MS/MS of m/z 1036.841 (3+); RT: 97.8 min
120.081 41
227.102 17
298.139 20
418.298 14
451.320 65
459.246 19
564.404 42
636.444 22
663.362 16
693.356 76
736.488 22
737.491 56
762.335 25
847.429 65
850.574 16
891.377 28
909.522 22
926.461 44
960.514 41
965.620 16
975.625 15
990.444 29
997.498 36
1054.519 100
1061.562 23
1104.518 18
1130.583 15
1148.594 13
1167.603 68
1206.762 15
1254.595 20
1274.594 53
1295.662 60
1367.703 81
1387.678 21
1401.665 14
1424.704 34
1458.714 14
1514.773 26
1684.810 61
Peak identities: 459.246 [y3], 762.335 [y6], 891.377 [y7], 990.444 [y8], 1274.594 [y11], 1387.678 [y12], 1458.714 [y13], 1684.810 [y15], 418.298 [b1], 693.356 [b3], 847.429 [b5], 960.514 [b6], 1061.562 [b7], 1148.594 [b8], 1295.662 [b9], 1424.704 [b10], 1130.583 [b8-H2O], 227.102 [internal EP], 298.139 [internal PEA], 120.081 [imm(F)]
Proposed peptide: [TMTpro]-IC[Carbamidomethyl]DPGLTSFEPEALGNLVEGMDFHR
How sure: confident, 99%
Cleavages seen: 15 of 24
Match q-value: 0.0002
Order taken from the database: C2-D3, P4-G5, P11-E12, G15-L17, G20-D22, F23-R25

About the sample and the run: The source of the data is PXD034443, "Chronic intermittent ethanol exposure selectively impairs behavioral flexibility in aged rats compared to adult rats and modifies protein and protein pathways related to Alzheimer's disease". organism=Rattus norvegicus. Recorded for this sample: material: hippocampus; time: aged (70 weeks old at start); tmt mix: ethanol gavage and water gavage rats; fraction: 17. Digestion: trypsin. Recorded on Q Exactive HF.